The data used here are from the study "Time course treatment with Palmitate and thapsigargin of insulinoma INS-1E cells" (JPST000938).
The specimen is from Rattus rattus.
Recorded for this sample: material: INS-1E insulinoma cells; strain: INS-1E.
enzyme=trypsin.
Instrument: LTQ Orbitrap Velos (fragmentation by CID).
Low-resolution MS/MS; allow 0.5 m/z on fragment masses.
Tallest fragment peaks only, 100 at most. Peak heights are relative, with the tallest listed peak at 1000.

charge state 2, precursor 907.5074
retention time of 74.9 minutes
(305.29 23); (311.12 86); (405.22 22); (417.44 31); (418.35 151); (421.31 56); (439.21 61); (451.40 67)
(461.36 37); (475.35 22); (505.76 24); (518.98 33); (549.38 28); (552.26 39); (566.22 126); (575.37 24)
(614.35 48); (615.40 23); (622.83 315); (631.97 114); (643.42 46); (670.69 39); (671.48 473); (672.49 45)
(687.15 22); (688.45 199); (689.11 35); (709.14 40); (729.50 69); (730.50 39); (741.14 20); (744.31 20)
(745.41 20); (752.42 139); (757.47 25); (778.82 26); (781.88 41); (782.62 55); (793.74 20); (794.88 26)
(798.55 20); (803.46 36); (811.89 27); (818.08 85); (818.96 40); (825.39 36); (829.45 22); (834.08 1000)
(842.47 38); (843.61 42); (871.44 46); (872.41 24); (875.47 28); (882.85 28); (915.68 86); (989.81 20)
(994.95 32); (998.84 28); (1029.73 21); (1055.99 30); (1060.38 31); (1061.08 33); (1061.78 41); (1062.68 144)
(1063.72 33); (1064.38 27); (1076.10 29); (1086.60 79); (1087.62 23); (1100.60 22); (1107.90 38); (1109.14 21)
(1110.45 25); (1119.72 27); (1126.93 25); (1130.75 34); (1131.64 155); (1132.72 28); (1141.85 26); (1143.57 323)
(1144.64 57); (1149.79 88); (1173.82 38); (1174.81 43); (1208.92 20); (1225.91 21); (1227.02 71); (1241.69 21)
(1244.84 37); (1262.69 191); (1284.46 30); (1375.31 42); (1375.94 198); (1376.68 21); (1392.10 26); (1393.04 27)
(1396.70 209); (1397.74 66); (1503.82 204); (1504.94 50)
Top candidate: [+304.2054]-LGPVPFFSLLQYE [very high, 99%]
Mods: an iTRAQ 8-plex tag on the N-terminus
Chemical formula: C82[13C]7H132N17[15N]O22
Precursor mass error: +1.9 ppm
Bonds covered: 9 of 12
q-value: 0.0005
Measured neutral mass: 1813.000 Da
Order not shown by the fragments: P3-V4, P5-F6, Y12-E13
Annotated peaks: b4 = 671.48, y9 = 1143.57, y12 = 1396.70, b11 = 1503.82, b10 = 1375.94, b9 = 1262.69, b8-18 = 1131.64, b1 = 418.35, b7 = 1062.68, y6 = 752.42, b8 = 1149.79, b6 = 915.68, y2 = 311.12, y12 13C = 1397.74, y3 = 439.21, y9 13C = 1144.64, b11 13C = 1504.94, a4 = 643.42, b4 13C = 672.49, y4 = 552.26, b9-18 = 1244.84, b7 13C = 1063.72, b8-18 13C = 1132.72, b2 = 475.35